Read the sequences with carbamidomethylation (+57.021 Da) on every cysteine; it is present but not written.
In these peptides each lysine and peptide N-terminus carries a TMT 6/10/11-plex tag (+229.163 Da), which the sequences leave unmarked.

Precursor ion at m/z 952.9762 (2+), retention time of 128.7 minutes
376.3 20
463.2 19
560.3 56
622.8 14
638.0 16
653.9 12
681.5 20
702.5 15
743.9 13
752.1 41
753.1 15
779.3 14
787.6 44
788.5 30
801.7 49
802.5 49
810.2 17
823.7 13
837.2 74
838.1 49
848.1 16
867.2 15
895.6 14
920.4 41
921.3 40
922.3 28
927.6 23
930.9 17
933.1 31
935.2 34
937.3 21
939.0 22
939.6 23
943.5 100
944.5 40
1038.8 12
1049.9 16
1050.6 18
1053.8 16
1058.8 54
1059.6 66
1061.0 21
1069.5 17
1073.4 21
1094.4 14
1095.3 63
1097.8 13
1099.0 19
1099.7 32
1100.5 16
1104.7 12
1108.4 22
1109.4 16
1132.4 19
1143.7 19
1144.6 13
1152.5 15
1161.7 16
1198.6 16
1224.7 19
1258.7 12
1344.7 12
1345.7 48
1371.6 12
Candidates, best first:
#1 TNDFGMAEEFASK	0.99
Formula: C78[13C]8H131N17[15N]2O27S
Calculated mass: 1903.9392 Da
Protein: Protein TANC1 (TANC1, Q9C0D5)
Residues: 1349-1361
Protein's organism: Homo sapiens
Neutral mass: 1903.938 Da
Peak assignments:
376.3 20 y1
463.2 19 y2
560.3 56 b3
622.8 14 ?
638.0 16 ?
653.9 12 ?
681.5 20 y4
702.5 15 ?
743.9 13 ?
752.1 41 ?
753.1 15 ?
779.3 14 ?
787.6 44 ?
788.5 30 ?
801.7 49 ?
802.5 49 ?
810.2 17 ?
823.7 13 ?
837.2 74 ?
838.1 49 ?
848.1 16 ?
867.2 15 ?
895.6 14 b6
920.4 41 ?
921.3 40 ?
922.3 28 ?
927.6 23 ?
930.9 17 ?
933.1 31 ?
935.2 34 ?
937.3 21 ?
939.0 22 ?
939.6 23 y6
943.5 100 p-18^2
944.5 40 ?
1038.8 12 ?
1049.9 16 ?
1050.6 18 ?
1053.8 16 ?
1058.8 54 ?
1059.6 66 ?
1061.0 21 ?
1069.5 17 ?
1073.4 21 ?
1094.4 14 ?
1095.3 63 ?
1097.8 13 ?
1099.0 19 ?
1099.7 32 ?
1100.5 16 ?
1104.7 12 ?
1108.4 22 ?
1109.4 16 ?
1132.4 19 ?
1143.7 19 ?
1144.6 13 ?
1152.5 15 ?
1161.7 16 ?
1198.6 16 y9
1224.7 19 b9
1258.7 12 ?
1344.7 12 ?
1345.7 48 y10
1371.6 12 b10

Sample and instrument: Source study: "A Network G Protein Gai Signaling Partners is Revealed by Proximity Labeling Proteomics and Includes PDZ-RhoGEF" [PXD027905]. The biological material was derived from Homo sapiens. Digest: trypsin. Which instrument and fragmentation? Orbitrap Fusion and CID. The fragment scans are low resolution (about ±0.5 m/z).